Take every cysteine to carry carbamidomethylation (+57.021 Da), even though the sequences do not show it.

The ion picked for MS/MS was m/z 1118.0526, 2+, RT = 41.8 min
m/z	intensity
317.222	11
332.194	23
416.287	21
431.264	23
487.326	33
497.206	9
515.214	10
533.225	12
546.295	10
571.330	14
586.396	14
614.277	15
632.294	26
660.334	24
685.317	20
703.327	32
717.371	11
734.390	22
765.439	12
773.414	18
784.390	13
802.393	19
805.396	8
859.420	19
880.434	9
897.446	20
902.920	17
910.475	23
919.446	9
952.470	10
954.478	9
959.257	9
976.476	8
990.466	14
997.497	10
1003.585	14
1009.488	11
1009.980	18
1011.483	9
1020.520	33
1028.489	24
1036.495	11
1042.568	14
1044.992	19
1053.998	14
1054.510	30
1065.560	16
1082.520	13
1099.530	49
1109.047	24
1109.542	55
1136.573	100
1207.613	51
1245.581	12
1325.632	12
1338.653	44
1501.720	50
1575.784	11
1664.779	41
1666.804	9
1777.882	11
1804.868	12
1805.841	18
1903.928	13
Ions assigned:
332.194,y3
431.264,y4
546.295,y5
571.330,b6
660.334,y6
717.371,b7-NH3
734.390,b7
773.414,y7
880.434,b8-NH3
897.446,b8
902.920,b16(2+)
910.475,y8
952.470,b17(2+)
1009.488,b18(2+)
1011.483,b9-NH3
1028.489,b9
1036.495,b19-NH3(2+)
1044.992,b19(2+)
1053.998,y19(2+)
1082.520,b10-NH3
1099.530,b10
1109.047,precursor-H2O(2+)
1109.542,precursor-NH3(2+)
1136.573,y10
1207.613,y11
1325.632,b12
1338.653,y12
1501.720,y13
1575.784,b14
1664.779,y14
1777.882,y15
1804.868,b16
1903.928,b17
Candidates, best first: {"KNGGTLYYMAPEHLNDVNAK": "confident"}
Precursor mass error: +5.2 ppm
Matched intensity: 62%
Backbone bonds with an ion: 15 of 19
Order not fixed by the main ion series: N2-T5, P11-E12

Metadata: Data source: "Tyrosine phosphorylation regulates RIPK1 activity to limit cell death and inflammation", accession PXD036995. Sample from Homo sapiens. Experimental condition: strain: HEK293T; material: cells; genotype: overexpression of Flag-tagged human RIPK1; treatment: anti-Flag pull-down of Flag-RIPK1; extract: anti-Flag immunoprecipitate, in-gel tryptic digest. The peptides come from proteins digested with trypsin. The instrument was Orbitrap Fusion, and the fragmentation method was HCD.